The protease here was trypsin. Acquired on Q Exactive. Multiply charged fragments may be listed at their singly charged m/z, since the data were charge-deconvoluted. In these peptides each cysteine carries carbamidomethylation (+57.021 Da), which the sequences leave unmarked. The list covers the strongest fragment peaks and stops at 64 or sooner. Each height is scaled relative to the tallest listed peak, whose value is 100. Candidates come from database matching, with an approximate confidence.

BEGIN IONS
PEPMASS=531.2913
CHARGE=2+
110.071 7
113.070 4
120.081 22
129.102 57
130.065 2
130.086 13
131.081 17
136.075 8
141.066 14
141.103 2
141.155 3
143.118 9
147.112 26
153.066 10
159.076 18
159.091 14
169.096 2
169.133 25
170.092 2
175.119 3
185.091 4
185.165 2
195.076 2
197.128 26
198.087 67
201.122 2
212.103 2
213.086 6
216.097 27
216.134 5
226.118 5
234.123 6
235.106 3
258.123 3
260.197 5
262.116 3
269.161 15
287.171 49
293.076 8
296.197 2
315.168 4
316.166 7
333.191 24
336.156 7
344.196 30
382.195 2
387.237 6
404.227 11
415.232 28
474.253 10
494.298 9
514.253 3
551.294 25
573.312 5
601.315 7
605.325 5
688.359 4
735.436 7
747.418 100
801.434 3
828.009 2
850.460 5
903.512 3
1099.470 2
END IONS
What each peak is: y(1) +K (147.11); y(2) +W (333.19); y(3) +A (404.23); y(4) +F (551.29); y(6) +PV (747.42); y(8) +GV (903.51); b(2) +AS (159.08); b(3) +G (216.10); b(4) +V (315.17); y(1)-H2O (129.10); y(1)-NH3 (130.09); y(2)-NH3 (316.17); y(7)-NH3++ (415.23); b(2)-H2O (141.07); b(3)-H2O (198.09); a(2) (131.08); a(4) (287.17); int(VP-CO) (169.13); int(VP) (197.13); int(AW) (258.12); int(VPV) (296.20); int(PVF) (344.20); int(PVFAW) (601.32); imm(F) (120.08); imm(W) (159.09)
Best candidate: ASGVPVFAWK (99%)
Mods: none | Error: -2.4 ppm | Cleavages seen: 7 of 9 | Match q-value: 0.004 | Precursor neutral mass: 1060.568 Da | Cleavage: one end was not made by the enzyme